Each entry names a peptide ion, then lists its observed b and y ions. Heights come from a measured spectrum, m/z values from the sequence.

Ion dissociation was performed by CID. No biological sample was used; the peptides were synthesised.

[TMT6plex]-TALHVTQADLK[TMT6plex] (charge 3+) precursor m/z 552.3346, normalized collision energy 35
188.642[100] (y1++);
302.697[200] (y3++);
326.703[9800] (b4++);
331.218[100] (b1+);
376.276[10000] (y1+);
402.255[800] (b2+);
426.761[4299] (b6++);
452.769[800] (y6++);
489.360[5498] (y2+);
490.790[5098] (b7++);
502.303[700] (y7++);
515.339[5098] (b3+);
526.309[8301] (b8++);
570.832[400] (y8++);
583.822[8999] (b9++);
604.387[6899] (y3+);
627.374[200] (y9++);
640.364[3000] (b10++);
652.398[4600] (b4+);
675.424[6802] (y4+);
751.466[7500] (b5+);
803.482[2800] (y5+);
852.514[600] (b6+);
904.530[4099] (y6+);
1003.599[400] (y7+)

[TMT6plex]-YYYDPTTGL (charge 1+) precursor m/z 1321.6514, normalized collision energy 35
393.234[300] (b1+);
556.297[800] (b2+);
719.360[900] (b3+);
834.387[10000] (b4+);
1032.488[400] (b6+);
1133.535[500] (b7+);
1190.557[500] (b8+)

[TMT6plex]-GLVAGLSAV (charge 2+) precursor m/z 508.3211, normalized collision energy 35
189.123[1000] (y2+);
276.155[3998] (y3+);
400.276[1999] (b2+);
446.261[1999] (y5+);
517.298[1000] (y6+);
570.381[1999] (b4+);
627.403[1000] (b5+);
740.487[10000] (b6+);
827.519[3998] (b7+);
898.556[1999] (b8+)

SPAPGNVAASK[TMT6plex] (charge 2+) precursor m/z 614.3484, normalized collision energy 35
256.129[400] (b3+);
376.276[800] (y1+);
438.261[100] (y7++);
463.308[1400] (y2+);
486.787[10000] (y8++);
522.306[3601] (y9++);
524.246[300] (b6+);
534.345[1400] (y3+);
570.832[600] (y10++);
623.315[400] (b7+);
694.352[300] (b8+);
704.450[600] (y5+);
765.389[200] (b9+);
818.493[200] (y6+);
852.421[100] (b10+);
875.515[200] (y7+);
972.568[1100] (y8+);
1043.605[300] (y9+)

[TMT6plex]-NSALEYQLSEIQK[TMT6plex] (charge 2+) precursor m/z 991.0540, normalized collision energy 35
344.213[1464] (b1+);
376.276[8779] (y1+);
431.245[1708] (b2+);
502.282[3171] (b3+);
504.334[3171] (y2+);
537.821[488] (y7++);
615.366[3416] (b4+);
617.418[3416] (y3+);
619.353[3901] (y8++);
683.874[244] (y9++);
740.416[488] (y10++);
744.409[8047] (b5+);
746.461[2195] (y4+);
775.935[975] (y11++);
819.451[10000] (y12++);
833.493[6587] (y5+);
907.472[3416] (b6+);
946.577[8291] (y6+);
1035.531[5854] (b7+);
1074.636[3416] (y7+);
1148.615[4146] (b8+);
1235.647[732] (b9+);
1237.699[6099] (y8+);
1364.690[2683] (b10+);
1366.742[3416] (y9+);
1477.774[2195] (b11+);
1479.826[1708] (y10+);
1550.863[732] (y11+);
1605.832[4390] (b12+);
1637.895[3416] (y12+)

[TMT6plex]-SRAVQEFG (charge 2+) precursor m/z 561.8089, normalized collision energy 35
223.108[700] (y2+);
322.208[300] (b4++);
386.237[1600] (b5++);
450.759[10000] (b6++);
473.303[400] (b2+);
480.209[200] (y4+);
524.293[5400] (b7++);
544.340[500] (b3+);
643.409[600] (b4+);
771.467[900] (b5+);
806.416[200] (y7+);
900.510[1500] (b6+)

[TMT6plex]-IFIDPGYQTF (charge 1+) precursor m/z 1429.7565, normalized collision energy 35
490.323[700] (b2+);
603.407[800] (b3+);
712.330[1100] (y6+);
718.434[10000] (b4+);
827.357[200] (y7+);
872.508[300] (b6+);
1035.571[1100] (b7+);
1087.510[100] (y9+);
1163.630[1500] (b8+);
1264.677[1400] (b9+)

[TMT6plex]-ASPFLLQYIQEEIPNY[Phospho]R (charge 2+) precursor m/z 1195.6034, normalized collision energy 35
388.239[900] (b2+);
418.149[400] (y2+);
485.292[200] (b3+);
532.192[400] (y3+);
621.282[100] (y9++);
629.244[10000] (y4+);
632.361[1200] (b4+);
742.328[3701] (y5+);
745.445[2600] (b5+);
766.843[100] (y11++);
823.385[100] (y12++);
858.529[3201] (b6+);
871.371[700] (y6+);
953.461[400] (y14++);
986.587[3601] (b7+);
1000.414[900] (y7+);
1001.987[600] (y15++);
1045.503[500] (y16++);
1128.472[800] (y8+);
1149.651[3999] (b8+);
1241.556[2100] (y9+);
1262.735[3701] (b9+);
1390.793[2100] (b10+);
1404.620[3101] (y10+);
1519.836[2100] (b11+);
1532.678[100] (y11+);
1645.762[1700] (y12+);
1648.878[5000] (b12+);
1758.846[800] (y13+);
1761.962[7900] (b13+);
1859.015[200] (b14+);
1905.915[700] (y14+);
1973.058[200] (b15+)

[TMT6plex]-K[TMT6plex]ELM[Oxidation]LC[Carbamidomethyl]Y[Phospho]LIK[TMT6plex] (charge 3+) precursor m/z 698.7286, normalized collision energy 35
358.739[400] (b2++);
376.276[1000] (y1+);
415.281[500] (b3++);
488.799[400] (b4++);
489.360[800] (y2+);
545.341[300] (b5++);
559.798[100] (y6++);
602.444[400] (y3+);
625.356[400] (b6++);
633.315[100] (y7++);
689.857[10000] (y8++);
746.871[200] (b7++);
803.413[400] (b8++);
829.555[200] (b3+);
845.474[400] (y4+);
859.955[200] (b9++);
976.590[100] (b4+);
1005.504[200] (y5+);
1118.588[300] (y6+)

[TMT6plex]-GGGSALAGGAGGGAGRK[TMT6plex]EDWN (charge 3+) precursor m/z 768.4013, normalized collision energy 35
559.304[1667] (b5+);
672.388[2500] (b6+);
692.368[1667] (b16++);
723.868[7503] (y12++);
743.425[3334] (b7+);
752.379[10000] (y13++);
800.446[1667] (b8+);
857.468[1667] (b9+);
920.468[834] (y5+);
928.505[1667] (b10+);
985.526[1667] (b11+);
1009.006[834] (y20++);
1042.548[834] (b12+)